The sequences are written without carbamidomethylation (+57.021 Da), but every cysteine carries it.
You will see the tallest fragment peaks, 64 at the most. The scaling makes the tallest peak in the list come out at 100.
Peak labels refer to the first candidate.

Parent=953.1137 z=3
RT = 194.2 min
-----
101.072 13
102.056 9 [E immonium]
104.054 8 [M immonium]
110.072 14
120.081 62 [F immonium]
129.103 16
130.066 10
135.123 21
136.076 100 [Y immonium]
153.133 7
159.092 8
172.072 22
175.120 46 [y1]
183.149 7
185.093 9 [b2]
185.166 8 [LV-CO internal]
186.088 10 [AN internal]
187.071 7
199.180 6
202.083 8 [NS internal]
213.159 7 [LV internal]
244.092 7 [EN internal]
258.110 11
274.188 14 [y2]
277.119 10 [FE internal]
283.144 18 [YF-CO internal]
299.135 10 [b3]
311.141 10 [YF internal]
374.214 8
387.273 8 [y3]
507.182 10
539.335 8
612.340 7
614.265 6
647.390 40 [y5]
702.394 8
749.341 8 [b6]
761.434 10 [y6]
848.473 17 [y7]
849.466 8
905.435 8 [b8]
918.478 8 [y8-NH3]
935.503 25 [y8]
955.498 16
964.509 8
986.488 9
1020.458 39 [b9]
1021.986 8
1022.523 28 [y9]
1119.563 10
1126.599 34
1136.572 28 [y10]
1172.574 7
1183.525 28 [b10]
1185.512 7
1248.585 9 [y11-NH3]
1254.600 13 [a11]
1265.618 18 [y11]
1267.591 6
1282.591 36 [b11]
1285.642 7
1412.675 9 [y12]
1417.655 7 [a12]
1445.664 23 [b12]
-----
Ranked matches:
1. [+42.0106]-AANMYRVGDYVYFENSSSNPYLVR (confidence 99%)
Chemical formula: C128H185N33O40S; Calculated monoisotopic mass: 2856.3177 Da; Precursor mass error: +0.5 ppm; Matched intensity: 69%; Neutral mass: 2856.319 Da; Residues whose order the peaks leave open: A1-A2, M4-R6, V7-G8, P20-Y21

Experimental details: Sampled organism(s): Homo sapiens. Protein cleavage by trypsin. Frag. method: HCD.